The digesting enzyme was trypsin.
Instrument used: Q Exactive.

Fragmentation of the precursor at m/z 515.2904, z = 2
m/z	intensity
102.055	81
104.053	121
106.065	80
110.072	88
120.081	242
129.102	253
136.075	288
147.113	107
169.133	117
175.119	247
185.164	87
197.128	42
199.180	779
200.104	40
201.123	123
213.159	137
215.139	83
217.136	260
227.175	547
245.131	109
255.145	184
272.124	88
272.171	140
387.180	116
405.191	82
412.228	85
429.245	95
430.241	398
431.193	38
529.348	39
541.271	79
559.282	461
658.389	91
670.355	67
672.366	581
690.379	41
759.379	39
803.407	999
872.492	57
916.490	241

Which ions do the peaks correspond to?
175.119 -> y1; 272.171 -> y2; 430.241 -> y4; 559.282 -> y5; 672.366 -> y6; 803.407 -> y7; 916.490 -> y8; 227.175 -> b2; 255.145 -> y2-NH3; 412.228 -> y4-H2O; 541.271 -> y5-H2O; 199.180 -> a2; 217.136 -> int(LM-CO); 245.131 -> int(LM); 431.193 -> int(MLEG); 102.055 -> E immonium; 104.053 -> M immonium

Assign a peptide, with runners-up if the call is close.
{"ILMLEGTPR": "very strong"}

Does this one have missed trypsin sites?
Zero.

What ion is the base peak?
What appears at m/z 803.407 is y7, namely the last 7 residues (MLEGTPR), charge 1+.

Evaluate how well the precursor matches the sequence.
The calculated m/z equals 515.2917; accordingly, the error equals -2.5 ppm.